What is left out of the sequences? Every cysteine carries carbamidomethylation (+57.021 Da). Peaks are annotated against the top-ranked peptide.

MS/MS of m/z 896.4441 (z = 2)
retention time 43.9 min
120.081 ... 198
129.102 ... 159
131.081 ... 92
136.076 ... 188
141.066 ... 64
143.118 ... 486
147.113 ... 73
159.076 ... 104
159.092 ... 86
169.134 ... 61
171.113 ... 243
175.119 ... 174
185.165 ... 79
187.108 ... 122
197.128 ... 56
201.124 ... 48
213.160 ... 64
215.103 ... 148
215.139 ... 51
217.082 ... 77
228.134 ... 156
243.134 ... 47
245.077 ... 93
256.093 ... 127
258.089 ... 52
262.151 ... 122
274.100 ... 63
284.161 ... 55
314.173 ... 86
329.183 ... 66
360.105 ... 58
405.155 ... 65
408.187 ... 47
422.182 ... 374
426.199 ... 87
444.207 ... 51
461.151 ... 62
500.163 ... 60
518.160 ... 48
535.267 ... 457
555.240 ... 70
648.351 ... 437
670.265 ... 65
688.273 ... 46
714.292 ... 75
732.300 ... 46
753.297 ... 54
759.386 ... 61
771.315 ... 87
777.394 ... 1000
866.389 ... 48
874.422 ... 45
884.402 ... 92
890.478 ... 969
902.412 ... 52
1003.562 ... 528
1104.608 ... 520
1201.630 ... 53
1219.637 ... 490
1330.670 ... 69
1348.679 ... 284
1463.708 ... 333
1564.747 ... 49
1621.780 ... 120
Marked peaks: 777.394 (y6), 890.478 (y7), 1003.562 (y8), 1104.608 (y9), 1219.637 (y10), 143.118 (a2), 535.267 (y4), 648.351 (y5), 422.182 (y3), 1463.708 (y12), 1348.679 (y11), 171.113 (b2), 175.119 (y1), 228.134 (b3), 262.151 (y2), 1621.780 (y14), 159.076 (internal GT), 245.077 (internal DE), 884.402 (b9-H2O), 131.081 (internal GT-CO), 771.315 (b8-H2O), 426.199 (b5-H2O), 217.082 (internal TD), 555.240 (b6-H2O), 1330.670 (y11-H2O), 329.183 (b4), 405.155 (y3-NH3), 670.265 (b7-H2O), 141.066 (internal GT-H2O), 461.151 (internal TDED), 759.386 (y6-H2O), 360.105 (internal DED), 197.128 (internal TL-H2O), 1201.630 (y10-H2O), 902.412 (b9), 444.207 (b5), 215.139 (internal TL), 1564.747 (y13), 243.134 (internal IE), 688.273 (b7), 874.422 (a9)
Proposed peptide: GLGTDEDTLIEIICSR 99%
Modifications: only the fixed ones | Cleavages seen: 14 of 15 | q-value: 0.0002 | From protein: Annexin A2 (ANXA2, P17785) | Residues whose order the peaks leave open: G1-L2

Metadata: Sample: Gallus gallus. Conditions of this sample: material: enrichment culture cell pellet from caecal digesta; treatment: 13C-labelled myo-inositol, 1 mM; dose: 1 mM; time: 8 hour incubation; medium: anaerobic minimal medium, 39 °C. The peptides result from digestion with trypsin. Recorded with HCD fragmentation (instrument: Q Exactive HF).